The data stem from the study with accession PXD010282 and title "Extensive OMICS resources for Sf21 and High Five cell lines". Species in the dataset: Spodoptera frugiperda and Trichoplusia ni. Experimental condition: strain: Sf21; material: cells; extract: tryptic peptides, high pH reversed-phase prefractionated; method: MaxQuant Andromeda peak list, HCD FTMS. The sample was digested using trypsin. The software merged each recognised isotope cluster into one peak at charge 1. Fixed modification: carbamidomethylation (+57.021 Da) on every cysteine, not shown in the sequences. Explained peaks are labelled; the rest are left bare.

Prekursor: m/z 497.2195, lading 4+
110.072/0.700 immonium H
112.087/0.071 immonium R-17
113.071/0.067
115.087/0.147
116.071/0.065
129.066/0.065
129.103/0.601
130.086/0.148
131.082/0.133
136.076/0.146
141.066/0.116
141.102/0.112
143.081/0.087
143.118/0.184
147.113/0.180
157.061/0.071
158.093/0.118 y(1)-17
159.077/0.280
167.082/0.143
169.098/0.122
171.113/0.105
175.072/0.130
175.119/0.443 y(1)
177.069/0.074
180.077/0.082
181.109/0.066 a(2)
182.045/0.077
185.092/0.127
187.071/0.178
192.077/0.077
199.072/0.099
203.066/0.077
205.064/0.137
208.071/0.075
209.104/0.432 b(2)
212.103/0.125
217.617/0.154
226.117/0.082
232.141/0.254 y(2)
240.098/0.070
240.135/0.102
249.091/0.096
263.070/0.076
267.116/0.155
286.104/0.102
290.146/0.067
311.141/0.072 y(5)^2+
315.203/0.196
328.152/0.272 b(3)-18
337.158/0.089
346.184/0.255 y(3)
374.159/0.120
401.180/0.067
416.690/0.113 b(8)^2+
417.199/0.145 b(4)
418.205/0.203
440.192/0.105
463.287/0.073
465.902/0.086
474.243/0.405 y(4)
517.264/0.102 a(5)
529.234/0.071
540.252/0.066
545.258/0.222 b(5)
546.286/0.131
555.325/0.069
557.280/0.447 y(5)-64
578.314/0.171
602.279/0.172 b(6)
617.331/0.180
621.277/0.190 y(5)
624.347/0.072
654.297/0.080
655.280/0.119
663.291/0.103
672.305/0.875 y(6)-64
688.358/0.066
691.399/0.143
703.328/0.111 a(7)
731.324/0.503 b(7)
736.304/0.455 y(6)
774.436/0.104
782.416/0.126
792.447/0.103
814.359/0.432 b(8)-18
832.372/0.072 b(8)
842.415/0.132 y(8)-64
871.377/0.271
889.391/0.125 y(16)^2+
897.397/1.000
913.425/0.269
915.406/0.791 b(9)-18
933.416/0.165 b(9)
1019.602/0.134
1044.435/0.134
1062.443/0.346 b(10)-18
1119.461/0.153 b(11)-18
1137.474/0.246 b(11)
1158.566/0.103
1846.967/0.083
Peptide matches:
#1 AHHAQGETTM[+15.9949]GLDM[+15.9949]QNGR (firm, 99%)
Mods: oxidation on M10 and oxidation on M14
Elemental formula: C77H124N28O30S2
Theoretical neutral mass: 1984.8480 Da
Share of listed intensity explained: 48%
Backbone bonds with an ion: 14 of 17
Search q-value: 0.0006